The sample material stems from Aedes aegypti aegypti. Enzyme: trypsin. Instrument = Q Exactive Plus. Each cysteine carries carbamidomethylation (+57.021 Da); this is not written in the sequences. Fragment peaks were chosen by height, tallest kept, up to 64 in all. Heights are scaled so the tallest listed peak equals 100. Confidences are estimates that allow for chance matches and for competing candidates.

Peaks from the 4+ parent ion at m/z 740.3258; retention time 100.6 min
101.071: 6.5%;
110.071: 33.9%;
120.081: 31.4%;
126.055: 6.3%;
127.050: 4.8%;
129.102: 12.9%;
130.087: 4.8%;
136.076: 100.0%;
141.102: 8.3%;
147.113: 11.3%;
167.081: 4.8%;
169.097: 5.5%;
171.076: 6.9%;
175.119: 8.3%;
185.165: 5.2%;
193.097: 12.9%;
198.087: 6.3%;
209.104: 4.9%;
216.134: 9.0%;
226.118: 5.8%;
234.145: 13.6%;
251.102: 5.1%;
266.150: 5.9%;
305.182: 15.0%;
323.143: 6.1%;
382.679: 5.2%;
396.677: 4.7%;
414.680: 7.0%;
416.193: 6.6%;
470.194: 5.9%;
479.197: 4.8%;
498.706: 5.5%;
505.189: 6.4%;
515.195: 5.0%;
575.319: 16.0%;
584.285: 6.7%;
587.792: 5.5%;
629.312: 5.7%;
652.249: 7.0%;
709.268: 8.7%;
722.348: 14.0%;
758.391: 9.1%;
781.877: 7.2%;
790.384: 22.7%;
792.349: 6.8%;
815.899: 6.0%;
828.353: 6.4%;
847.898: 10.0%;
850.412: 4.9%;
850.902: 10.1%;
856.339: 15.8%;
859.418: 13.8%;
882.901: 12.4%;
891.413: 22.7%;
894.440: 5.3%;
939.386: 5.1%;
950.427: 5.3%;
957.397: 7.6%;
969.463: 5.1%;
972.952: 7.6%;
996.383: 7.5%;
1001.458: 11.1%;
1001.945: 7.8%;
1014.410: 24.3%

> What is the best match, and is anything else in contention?
M[Oxidation]GYHFGFTGYSDFRPNTNQM[Oxidation]GNVASK
Probability correct: 99%

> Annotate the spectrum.
136.076 is imm(Y); 110.071 is imm(H); 120.081 is imm(F); 1014.410 is b9; 891.413 is y16(2+); 790.384 is y14(2+); 575.319 is y6; 856.339 is b7; 305.182 is y3; 722.348 is y7; 859.418 is y16-CH4SO(2+); 234.145 is y2; 129.102 is y1-H2O; 882.901 is y16-NH3(2+); 147.113 is y1; 1001.458 is y18(2+); 847.898 is y15(2+); 758.391 is y14-CH4SO(2+); 216.134 is y2-H2O; 709.268 is b6; 972.952 is y17(2+); 957.397 is b8; 781.877 is y14-NH3(2+); 652.249 is b5; 792.349 is b7-CH4SO; 101.071 is imm(Q); 828.353 is a7; 505.189 is b4; 815.899 is y15-CH4SO(2+); 470.194 is b8-H2O(2+); 498.706 is b9-H2O(2+); 251.102 is internal YS; 939.386 is b8-H2O; 969.463 is y18-CH4SO(2+); 850.412 is y8; 130.087 is y1-NH3; 479.197 is b8(2+)

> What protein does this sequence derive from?
Vitellogenin-A1 (VGA1, Q16927), residues 321 to 346; the same sequence is also encoded elsewhere (other genes: 1).

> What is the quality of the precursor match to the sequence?
The theoretical m/z is 740.3288, which gives an error of -4.1 ppm.